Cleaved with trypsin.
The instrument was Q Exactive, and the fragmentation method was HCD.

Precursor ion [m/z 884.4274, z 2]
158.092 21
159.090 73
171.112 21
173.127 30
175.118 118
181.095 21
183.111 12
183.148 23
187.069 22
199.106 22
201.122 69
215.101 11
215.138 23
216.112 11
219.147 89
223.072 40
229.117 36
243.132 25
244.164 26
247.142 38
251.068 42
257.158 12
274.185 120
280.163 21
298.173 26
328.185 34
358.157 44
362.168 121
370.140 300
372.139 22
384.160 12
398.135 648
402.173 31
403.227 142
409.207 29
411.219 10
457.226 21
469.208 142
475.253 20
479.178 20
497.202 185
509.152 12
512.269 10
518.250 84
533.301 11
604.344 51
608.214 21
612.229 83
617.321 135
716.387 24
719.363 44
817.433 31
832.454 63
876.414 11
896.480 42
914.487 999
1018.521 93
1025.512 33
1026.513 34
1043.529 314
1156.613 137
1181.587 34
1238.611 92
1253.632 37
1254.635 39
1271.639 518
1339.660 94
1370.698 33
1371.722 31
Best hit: C[+47.9847]VFVDLEPTVVDEVR
Confidence: 85%
Error: +0.3 ppm
Intensity explained: 86%
Cleavages seen: 13 of 14
Ion assignments: 158.092 y1-NH3, 171.112 PT-CO internal, 173.127 TV-CO internal, 175.118 y1, 181.095 PT-H2O internal, 183.111 TV-H2O internal, 199.106 PT internal, 201.122 TV internal, 215.101 VD internal, 215.138 LE-CO internal, 219.147 VF-CO internal, 223.072 a2, 229.117 DL internal, 243.132 LE internal, 247.142 VF internal, 251.068 b2, 257.158 y2-NH3, 274.185 y2, 280.163 PTV-H2O internal, 298.173 PTV internal, 328.185 VDL internal, 358.157 DLE internal, 362.168 FVD internal, 370.140 a3, 398.135 b3, 403.227 y3, 457.226 VDLE internal, 469.208 a4, 475.253 FVDL internal, 497.202 b4, 512.269 PTVVD internal, 518.250 y4, 612.229 b5, 617.321 y5, 716.387 y6, 817.433 y7, 896.480 y8-H2O, 914.487 y8, 1025.512 y9-H2O, 1026.513 y9-H2O iso1, 1043.529 y9, 1156.613 y10, 1253.632 y11-H2O, 1254.635 y11-H2O iso1, 1271.639 y11, 1370.698 y12